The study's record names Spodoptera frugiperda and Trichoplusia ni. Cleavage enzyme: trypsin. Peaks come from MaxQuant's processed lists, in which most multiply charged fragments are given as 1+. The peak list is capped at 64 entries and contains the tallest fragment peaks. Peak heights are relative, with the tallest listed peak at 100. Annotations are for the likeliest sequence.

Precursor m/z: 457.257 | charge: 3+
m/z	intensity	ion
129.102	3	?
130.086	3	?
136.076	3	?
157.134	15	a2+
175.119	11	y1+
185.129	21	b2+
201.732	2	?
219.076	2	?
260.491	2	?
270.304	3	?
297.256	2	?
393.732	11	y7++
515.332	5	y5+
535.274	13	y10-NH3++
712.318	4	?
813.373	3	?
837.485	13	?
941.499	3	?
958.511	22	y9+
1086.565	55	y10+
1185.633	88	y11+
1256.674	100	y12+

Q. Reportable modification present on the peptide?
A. No reportable modification.

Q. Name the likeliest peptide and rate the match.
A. LAVQGDRDVAAVR
Confidence: confident

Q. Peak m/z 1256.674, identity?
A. You are looking at y12+ at m/z 1256.674, which corresponds to the last 12 residues (AVQGDRDVAAVR), charge 1+.

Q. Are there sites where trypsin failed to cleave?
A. Yes; the enzyme missed 1, after R7.

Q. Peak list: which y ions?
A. y1, y5, y7, y9, y10, y11 and y12.

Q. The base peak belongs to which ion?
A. Ion y12+ is the peak at m/z 1256.674: the last 12 residues (AVQGDRDVAAVR), charge 1+.